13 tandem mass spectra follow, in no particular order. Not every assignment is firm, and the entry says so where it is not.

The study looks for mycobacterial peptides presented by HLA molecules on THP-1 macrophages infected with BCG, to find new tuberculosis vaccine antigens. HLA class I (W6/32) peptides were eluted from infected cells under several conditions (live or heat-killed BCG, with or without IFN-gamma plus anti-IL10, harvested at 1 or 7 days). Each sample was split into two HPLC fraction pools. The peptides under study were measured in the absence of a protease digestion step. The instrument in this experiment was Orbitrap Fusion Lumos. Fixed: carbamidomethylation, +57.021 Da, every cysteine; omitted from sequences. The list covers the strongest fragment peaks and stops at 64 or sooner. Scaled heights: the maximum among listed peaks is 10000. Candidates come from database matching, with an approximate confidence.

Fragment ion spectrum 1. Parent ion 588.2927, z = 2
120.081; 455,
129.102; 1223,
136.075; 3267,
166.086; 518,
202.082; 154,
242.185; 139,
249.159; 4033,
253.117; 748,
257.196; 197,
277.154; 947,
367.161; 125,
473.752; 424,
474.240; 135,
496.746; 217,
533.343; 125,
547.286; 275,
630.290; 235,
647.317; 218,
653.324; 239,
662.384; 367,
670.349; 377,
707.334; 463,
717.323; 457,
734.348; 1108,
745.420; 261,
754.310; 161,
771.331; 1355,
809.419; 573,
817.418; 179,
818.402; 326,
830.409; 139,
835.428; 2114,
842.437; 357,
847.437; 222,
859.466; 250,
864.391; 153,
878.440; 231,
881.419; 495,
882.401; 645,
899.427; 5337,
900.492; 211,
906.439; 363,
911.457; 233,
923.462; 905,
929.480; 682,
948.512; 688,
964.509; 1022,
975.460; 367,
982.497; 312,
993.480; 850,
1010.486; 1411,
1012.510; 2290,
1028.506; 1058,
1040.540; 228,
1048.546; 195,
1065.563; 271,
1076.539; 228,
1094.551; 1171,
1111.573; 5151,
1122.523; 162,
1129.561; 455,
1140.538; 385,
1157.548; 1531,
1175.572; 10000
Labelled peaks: 166.086 -> y1 +F, 253.117 -> y2 +S, 367.161 -> y3 +N, 771.331 -> y6 +KEM(ox), 899.427 -> y7 +K, 1012.510 -> y8 +L, 277.154 -> b2 +YL, 533.343 -> b4 +KK, 662.384 -> b5 +E, 809.419 -> b6 +M(ox), 923.462 -> b7 +N, 1010.486 -> b8 +S, 707.334 -> y6-64, 754.310 -> y6-17, 835.428 -> y7-64, 881.419 -> y7-18, 882.401 -> y7-17, 948.512 -> y8-64, 745.420 -> b6-64, 859.466 -> b7-64, 906.439 -> b7-17, 496.746 -> b8-18^2+, 249.159 -> a2, 982.497 -> a8, 1175.572 -> p, 202.082 -> internal NS, 242.185 -> internal LK, 257.196 -> internal KK, 120.081 -> imm(F), 136.075 -> imm(Y)
Leading candidate: YLKKEM(ox)NSF (prob. 99%)
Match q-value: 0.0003
Observed mass: 1174.571 Da

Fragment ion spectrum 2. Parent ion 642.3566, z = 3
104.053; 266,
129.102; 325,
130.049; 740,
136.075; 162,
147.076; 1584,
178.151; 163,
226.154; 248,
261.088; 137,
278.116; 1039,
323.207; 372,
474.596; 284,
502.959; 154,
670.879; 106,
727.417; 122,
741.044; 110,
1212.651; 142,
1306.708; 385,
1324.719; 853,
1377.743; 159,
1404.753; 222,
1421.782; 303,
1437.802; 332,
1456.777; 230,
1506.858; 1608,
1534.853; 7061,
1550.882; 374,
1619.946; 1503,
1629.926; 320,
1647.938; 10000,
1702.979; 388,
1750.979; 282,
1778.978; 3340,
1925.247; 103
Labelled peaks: 147.076 -> y1 +Q, 278.116 -> y2 +M, 323.207 -> b3 +PPK, 1324.719 -> b12, 1421.782 -> b13 +P, 1534.853 -> b14 +L, 1647.938 -> b15 +L, 1778.978 -> b16 +M, 130.049 -> y1-17, 261.088 -> y2-17, 1306.708 -> b12-18, 1404.753 -> b13-17, 1629.926 -> b15-18, 1506.858 -> a14, 1619.946 -> a15, 1750.979 -> a16, 226.154 -> internal PK, 104.053 -> imm(M)
Leading candidate: PPKPVSKMRMATPLLMQ (prob. 90%)
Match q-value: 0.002
Observed mass: 1924.048 Da

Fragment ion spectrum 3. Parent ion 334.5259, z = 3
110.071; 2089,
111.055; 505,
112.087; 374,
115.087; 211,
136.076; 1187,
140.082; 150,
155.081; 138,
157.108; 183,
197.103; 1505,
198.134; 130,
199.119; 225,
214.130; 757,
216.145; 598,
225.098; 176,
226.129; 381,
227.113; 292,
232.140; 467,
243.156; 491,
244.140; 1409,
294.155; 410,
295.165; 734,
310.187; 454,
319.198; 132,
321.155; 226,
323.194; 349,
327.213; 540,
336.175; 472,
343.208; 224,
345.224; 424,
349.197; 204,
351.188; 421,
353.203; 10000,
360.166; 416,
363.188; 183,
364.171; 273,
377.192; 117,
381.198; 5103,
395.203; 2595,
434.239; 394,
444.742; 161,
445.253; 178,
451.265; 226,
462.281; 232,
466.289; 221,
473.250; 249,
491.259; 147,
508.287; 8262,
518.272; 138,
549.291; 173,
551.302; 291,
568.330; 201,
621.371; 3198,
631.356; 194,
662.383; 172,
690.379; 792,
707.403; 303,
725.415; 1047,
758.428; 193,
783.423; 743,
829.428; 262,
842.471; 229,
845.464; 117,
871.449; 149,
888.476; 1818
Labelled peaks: 295.165 -> y2 +YL, 451.265 -> y3 +R, 508.287 -> y4 +G, 621.371 -> y5 +L, 758.428 -> y6 +H, 845.464 -> y7 +S, 244.140 -> b2 +RS, 381.198 -> b3 +H, 551.302 -> b5 +LG, 707.403 -> b6 +R, 434.239 -> y3-17, 491.259 -> y4-17, 226.129 -> b2-18, 227.113 -> b2-17, 363.188 -> b3-18, 364.171 -> b3-17, 690.379 -> b6-17, 216.145 -> a2, 353.203 -> a3, 197.103 -> internal SH-28, 214.130 -> internal GR, 225.098 -> internal SH, 327.213 -> internal LGR, 377.192 -> internal GRY, 395.203 -> internal SHLG, 110.071 -> imm(H), 112.087 -> imm(R-17), 136.076 -> imm(Y)
Leading candidate: RSHLGRYL (prob. 99%)
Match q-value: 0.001
Observed mass: 1000.556 Da

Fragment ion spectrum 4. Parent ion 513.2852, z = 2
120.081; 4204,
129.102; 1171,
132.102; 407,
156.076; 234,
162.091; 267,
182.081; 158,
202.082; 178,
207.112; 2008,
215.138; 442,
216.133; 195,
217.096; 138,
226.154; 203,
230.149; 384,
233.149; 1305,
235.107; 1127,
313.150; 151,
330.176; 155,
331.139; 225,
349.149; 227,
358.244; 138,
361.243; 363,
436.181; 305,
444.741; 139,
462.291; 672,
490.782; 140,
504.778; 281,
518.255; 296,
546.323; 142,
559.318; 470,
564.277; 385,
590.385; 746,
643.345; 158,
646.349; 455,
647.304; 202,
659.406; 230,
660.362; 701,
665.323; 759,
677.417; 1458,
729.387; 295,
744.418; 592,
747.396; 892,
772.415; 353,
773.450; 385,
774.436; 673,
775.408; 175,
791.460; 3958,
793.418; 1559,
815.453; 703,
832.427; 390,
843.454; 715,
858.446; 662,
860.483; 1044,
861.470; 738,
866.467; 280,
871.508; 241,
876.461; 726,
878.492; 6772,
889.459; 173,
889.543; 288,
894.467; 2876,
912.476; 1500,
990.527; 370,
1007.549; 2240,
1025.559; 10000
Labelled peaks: 132.102 -> y1 +L, 233.149 -> y2 +T, 361.243 -> y3 +K, 462.291 -> y4 +T, 590.385 -> y5 +K, 677.417 -> y6 +S, 791.460 -> y7 +N, 878.492 -> y8 +S, 235.107 -> b2 +FS, 349.149 -> b3 +N, 436.181 -> b4 +S, 564.277 -> b5 +K, 665.323 -> b6 +T, 793.418 -> b7 +K, 894.467 -> b8 +T, 215.138 -> y2-18, 659.406 -> y6-18, 773.450 -> y7-18, 774.436 -> y7-17, 860.483 -> y8-18, 861.470 -> y8-17, 217.096 -> b2-18, 331.139 -> b3-18, 775.408 -> b7-18, 876.461 -> b8-18, 207.112 -> a2, 866.467 -> a8, 1025.559 -> p, 202.082 -> internal SN, 216.133 -> internal SK, 230.149 -> internal KT, 330.176 -> internal NSK, 358.244 -> internal KTK, 120.081 -> imm(F)
Leading candidate: FSNSKTKTL (prob. 99%)
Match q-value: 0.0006
Observed mass: 1024.556 Da

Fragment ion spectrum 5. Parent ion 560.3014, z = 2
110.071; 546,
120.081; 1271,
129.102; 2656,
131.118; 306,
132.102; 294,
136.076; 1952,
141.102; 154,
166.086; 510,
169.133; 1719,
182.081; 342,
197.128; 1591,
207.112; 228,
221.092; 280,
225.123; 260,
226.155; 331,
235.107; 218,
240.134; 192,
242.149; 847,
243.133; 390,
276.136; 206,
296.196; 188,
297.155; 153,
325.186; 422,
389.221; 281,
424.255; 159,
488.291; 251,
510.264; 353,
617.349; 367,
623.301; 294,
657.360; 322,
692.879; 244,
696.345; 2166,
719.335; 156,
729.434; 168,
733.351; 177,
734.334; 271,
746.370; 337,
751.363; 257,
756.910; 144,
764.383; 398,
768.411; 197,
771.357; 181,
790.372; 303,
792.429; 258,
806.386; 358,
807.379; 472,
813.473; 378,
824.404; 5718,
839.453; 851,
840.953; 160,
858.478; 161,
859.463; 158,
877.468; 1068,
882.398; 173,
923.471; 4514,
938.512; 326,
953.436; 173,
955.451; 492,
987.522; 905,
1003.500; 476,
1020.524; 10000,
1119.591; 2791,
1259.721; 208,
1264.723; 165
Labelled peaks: 182.081 -> y1 +Y, 510.264 -> y4 +RTA, 696.345 -> y5 +W, 824.404 -> y6 +Q, 923.471 -> y7 +V, 1020.524 -> y8 +P, 197.128 -> b2 +VP, 296.196 -> b3 +V, 424.255 -> b4 +Q, 938.512 -> b8, 235.107 -> y2-18, 806.386 -> y6-18, 807.379 -> y6-17, 1003.500 -> y8-17, 169.133 -> a2, 1119.591 -> p, 325.186 -> internal PVQ, 768.411 -> internal PVQWRT, 136.076 -> imm(Y)
Leading candidate: VPVQWRTAY (prob. 99%)
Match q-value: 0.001
Observed mass: 1118.588 Da

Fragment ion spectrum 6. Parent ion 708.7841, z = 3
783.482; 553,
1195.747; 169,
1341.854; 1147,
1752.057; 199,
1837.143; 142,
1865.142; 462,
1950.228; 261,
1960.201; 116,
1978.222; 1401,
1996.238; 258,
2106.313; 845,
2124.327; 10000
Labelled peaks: 1341.854 -> y11, 783.482 -> b7, 1752.057 -> b15, 1865.142 -> b16 +L, 1978.222 -> b17 +L, 1960.201 -> b17-18, 1837.143 -> a16, 1950.228 -> a17, 2124.327 -> p
Leading candidate: AKIKARDLRGKKKEELLK (prob. 60%)
Observed mass: 2123.330 Da

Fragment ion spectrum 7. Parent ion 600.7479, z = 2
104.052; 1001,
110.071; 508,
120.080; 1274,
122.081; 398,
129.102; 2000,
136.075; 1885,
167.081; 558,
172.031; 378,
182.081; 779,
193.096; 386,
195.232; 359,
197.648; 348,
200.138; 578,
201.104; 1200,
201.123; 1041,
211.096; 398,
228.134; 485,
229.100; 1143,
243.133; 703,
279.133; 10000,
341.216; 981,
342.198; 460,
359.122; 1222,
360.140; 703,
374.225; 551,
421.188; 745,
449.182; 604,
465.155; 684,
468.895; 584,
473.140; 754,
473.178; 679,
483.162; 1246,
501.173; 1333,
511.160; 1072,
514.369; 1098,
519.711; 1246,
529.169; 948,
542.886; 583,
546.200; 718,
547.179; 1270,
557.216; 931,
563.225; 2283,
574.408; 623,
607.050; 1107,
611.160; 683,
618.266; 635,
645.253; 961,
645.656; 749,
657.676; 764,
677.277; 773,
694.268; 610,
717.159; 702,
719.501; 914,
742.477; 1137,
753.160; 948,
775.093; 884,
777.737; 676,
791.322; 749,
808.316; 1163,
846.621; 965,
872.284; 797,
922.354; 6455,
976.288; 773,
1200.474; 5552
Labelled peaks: 182.081 -> y1 +Y, 279.133 -> y2 +P, 229.100 -> b2 +MP, 360.140 -> b3 +M, 645.253 -> b6 +PMG, 808.316 -> b7 +Y, 922.354 -> b8 +N, 201.104 -> a2, 449.182 -> internal PMGY, 563.225 -> internal PMGYN, 677.277 -> internal PMPMGY, 104.052 -> imm(M), 136.075 -> imm(Y)
Leading candidate: MPMPMGYNPY (prob. 99%)
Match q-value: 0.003
Observed mass: 1199.481 Da

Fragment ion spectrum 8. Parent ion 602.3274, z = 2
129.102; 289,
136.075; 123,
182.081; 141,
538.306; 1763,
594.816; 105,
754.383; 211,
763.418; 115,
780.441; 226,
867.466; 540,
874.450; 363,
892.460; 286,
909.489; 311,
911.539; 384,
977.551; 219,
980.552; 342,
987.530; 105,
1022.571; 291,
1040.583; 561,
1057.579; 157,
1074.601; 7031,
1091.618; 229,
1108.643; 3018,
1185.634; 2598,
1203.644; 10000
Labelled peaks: 182.081 -> y1 +Y, 977.551 -> y7, 1074.601 -> y8 +P, 780.441 -> b6, 909.489 -> b7 +E, 1022.571 -> b8 +L, 1057.579 -> y8-17, 763.418 -> b6-17, 892.460 -> b7-17, 1203.644 -> p, 136.075 -> imm(Y)
Leading candidate: EPRRIQELY (prob. 99%)
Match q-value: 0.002
Observed mass: 1202.640 Da

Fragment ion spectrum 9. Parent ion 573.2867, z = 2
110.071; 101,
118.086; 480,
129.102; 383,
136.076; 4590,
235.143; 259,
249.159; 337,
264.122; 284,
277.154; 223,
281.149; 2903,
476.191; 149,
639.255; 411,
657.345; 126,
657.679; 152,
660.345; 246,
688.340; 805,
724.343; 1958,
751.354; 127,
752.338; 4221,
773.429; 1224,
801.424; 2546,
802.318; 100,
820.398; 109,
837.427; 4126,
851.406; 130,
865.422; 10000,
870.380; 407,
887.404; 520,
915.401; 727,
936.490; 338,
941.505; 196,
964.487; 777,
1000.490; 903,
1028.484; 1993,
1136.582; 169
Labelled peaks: 118.086 -> y1 +V, 281.149 -> y2 +Y, 941.505 -> y7, 476.191 -> b4, 639.255 -> b5 +Y, 752.338 -> b6 +L, 865.422 -> b7 +I, 1028.484 -> b8 +Y, 688.340 -> b6-64, 801.424 -> b7-64, 964.487 -> b8-64, 724.343 -> a6, 837.427 -> a7, 1000.490 -> a8, 249.159 -> internal YL-28, 277.154 -> internal YL, 136.076 -> imm(Y)
Leading candidate: GM(ox)DRYLIYV (prob. 99%)
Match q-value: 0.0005
Observed mass: 1144.559 Da

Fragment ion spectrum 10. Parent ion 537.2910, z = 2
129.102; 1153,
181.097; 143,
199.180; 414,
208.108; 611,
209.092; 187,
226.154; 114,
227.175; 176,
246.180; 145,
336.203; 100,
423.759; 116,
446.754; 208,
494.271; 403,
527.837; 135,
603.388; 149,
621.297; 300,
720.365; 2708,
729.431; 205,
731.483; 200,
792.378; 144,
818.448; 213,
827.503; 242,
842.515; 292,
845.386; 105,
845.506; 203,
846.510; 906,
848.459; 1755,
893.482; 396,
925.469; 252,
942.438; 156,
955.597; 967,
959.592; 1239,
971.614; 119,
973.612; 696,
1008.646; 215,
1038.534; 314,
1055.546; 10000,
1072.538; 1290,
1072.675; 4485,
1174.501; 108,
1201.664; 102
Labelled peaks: 494.271 -> y4, 720.365 -> y6 +PE, 848.459 -> y7 +K, 446.754 -> b8^2+, 208.108 -> b2-18, 209.092 -> b2-17, 336.203 -> b3-18, 818.448 -> b7-17
Leading candidate: QPKPEVRGY (prob. 99%)
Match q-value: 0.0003
Observed mass: 1072.567 Da

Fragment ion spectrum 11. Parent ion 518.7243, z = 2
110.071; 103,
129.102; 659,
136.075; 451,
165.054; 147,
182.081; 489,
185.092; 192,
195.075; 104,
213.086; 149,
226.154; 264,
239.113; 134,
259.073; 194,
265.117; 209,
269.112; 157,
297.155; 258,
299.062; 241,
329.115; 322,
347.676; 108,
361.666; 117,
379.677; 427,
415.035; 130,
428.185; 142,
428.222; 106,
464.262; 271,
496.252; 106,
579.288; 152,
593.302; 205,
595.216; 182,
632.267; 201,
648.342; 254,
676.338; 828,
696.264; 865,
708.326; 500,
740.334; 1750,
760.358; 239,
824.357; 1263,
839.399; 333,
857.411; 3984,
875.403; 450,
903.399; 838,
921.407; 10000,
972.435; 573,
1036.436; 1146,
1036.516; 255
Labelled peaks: 182.081 -> y1 +Y, 329.115 -> y2 +M(ox), 595.216 -> y4 +HE, 696.264 -> y5 +T, 824.357 -> y6 +K, 921.407 -> y7 +P, 213.086 -> b2 +DP, 579.288 -> b5 +KTH, 708.326 -> b6 +E, 428.185 -> b7^2+ +M(ox), 265.117 -> y2-64, 632.267 -> y5-64, 760.358 -> y6-64, 857.411 -> y7-64, 903.399 -> y7-18, 195.075 -> b2-18, 185.092 -> a2, 1036.436 -> p, 226.154 -> internal PK, 239.113 -> internal TH, 464.262 -> internal PKTH, 496.252 -> internal KTHE, 593.302 -> internal PKTHE, 740.334 -> internal PKTHEM(ox), 110.071 -> imm(H), 136.075 -> imm(Y)
Leading candidate: DPKTHEM(ox)Y (prob. 99%)
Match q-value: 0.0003
Observed mass: 1035.434 Da

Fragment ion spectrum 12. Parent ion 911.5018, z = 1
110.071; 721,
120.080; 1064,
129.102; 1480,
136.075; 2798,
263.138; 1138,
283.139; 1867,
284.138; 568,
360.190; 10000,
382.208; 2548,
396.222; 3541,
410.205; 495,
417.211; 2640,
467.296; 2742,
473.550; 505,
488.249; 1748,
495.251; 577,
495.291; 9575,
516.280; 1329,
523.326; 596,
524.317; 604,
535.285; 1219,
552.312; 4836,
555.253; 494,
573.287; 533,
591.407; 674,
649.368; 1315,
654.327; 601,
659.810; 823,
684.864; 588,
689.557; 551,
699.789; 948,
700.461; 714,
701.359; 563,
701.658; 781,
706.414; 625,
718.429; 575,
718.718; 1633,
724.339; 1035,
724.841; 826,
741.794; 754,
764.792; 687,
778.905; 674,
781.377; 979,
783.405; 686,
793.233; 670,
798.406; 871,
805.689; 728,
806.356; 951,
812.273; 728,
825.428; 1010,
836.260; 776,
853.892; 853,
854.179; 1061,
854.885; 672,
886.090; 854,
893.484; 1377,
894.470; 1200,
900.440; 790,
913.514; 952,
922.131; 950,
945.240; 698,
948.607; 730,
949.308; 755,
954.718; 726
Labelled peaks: 263.138 -> y2 +PF, 360.190 -> y3 +P, 417.211 -> y4 +G, 516.280 -> y5 +V, 701.359 -> y7 +NA, 798.406 -> y8 +P, 396.222 -> b4, 495.291 -> b5 +V, 552.312 -> b6 +G, 649.368 -> b7 +P, 535.285 -> b6-17, 467.296 -> a5, 524.317 -> a6, 893.484 -> p-18, 894.470 -> p-17, 283.139 -> internal PNA, 382.208 -> internal PNAV, 120.080 -> imm(F)
Leading candidate: LPNAVGPPF (prob. 99%)
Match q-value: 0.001
Observed mass: 910.495 Da

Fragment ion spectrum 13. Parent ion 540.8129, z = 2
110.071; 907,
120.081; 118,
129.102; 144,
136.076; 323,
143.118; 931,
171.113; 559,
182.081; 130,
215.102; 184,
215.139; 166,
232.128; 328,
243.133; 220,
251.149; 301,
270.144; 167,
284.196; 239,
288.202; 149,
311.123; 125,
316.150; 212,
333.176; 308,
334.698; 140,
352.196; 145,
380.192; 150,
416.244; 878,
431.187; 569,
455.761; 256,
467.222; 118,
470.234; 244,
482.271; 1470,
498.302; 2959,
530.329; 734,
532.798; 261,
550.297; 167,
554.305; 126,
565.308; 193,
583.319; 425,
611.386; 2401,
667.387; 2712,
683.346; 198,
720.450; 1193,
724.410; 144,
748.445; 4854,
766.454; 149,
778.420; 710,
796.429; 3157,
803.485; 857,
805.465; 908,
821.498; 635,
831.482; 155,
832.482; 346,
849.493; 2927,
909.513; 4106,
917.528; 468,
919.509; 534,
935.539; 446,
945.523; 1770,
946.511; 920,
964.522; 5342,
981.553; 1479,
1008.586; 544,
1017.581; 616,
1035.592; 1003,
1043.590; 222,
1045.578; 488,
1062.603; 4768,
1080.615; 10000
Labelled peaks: 232.128 -> y2 +NV, 333.176 -> y3 +T, 470.234 -> y4 +H, 583.319 -> y5 +L, 498.302 -> b4, 611.386 -> b5 +L, 748.445 -> b6 +H, 849.493 -> b7 +T, 482.271 -> b8^2+ +N, 215.102 -> y2-17, 316.150 -> y3-17, 565.308 -> y5-18, 831.482 -> b7-18, 416.244 -> b7-18^2+, 945.523 -> b8-18, 946.511 -> b8-17, 720.450 -> a6, 821.498 -> a7, 1080.615 -> p, 352.196 -> internal LHT, 467.222 -> internal DLHT, 110.071 -> imm(H)
Leading candidate: RLIDLHTNV (prob. 99%)
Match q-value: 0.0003
Observed mass: 1079.611 Da